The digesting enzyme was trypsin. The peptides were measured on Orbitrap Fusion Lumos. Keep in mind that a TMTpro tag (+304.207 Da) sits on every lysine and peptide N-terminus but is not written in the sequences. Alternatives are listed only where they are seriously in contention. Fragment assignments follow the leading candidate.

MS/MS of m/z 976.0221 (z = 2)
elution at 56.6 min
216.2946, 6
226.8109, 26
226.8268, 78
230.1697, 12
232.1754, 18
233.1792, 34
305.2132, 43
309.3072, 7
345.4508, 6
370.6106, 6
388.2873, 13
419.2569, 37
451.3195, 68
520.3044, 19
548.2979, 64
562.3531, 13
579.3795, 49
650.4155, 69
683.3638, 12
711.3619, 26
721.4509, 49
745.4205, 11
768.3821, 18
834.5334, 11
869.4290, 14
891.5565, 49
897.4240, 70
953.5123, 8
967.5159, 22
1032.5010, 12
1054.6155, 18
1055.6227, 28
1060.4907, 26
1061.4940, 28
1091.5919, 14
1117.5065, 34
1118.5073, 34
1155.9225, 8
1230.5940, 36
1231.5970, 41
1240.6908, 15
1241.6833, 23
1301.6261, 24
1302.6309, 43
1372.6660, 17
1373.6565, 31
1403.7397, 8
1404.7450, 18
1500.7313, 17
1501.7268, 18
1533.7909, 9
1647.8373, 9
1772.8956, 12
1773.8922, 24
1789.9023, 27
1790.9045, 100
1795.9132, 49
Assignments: 451.32 y1 | 579.38 y2 | 650.42 y3 | 721.45 y4 | 834.53 y5 | 891.56 y6 | 1054.62 y7 | 1240.69 y9 | 1403.74 y10 | 419.26 b1 | 548.30 b2 | 711.36 b3 | 768.38 b4 | 897.42 b5 | 1060.49 b6 | 1117.51 b7 | 1230.59 b8 | 1301.63 b9 | 1372.67 b10 | 1500.73 b11 | 562.35 y2-NH3 | 520.30 a2 | 683.36 a3 | 869.43 a5 | 967.52 parent-NH3^2 | 305.21 whole tag | 1061.49 b6 M+1 | 1118.51 b7 M+1 | 1231.60 b8 M+1 | 1501.73 b11 M+1
Matches:
- NEYGEYGLAAQK [0.99]
Modified residues: only the fixed ones | Elemental formula: C75[13C]14H137N17[15N]4O27 | Precursor mass error: -2.4 ppm | Matched intensity: 60% | Cleavages seen: 11 of 11 | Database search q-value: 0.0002 | Neutral mass: 1950.030 Da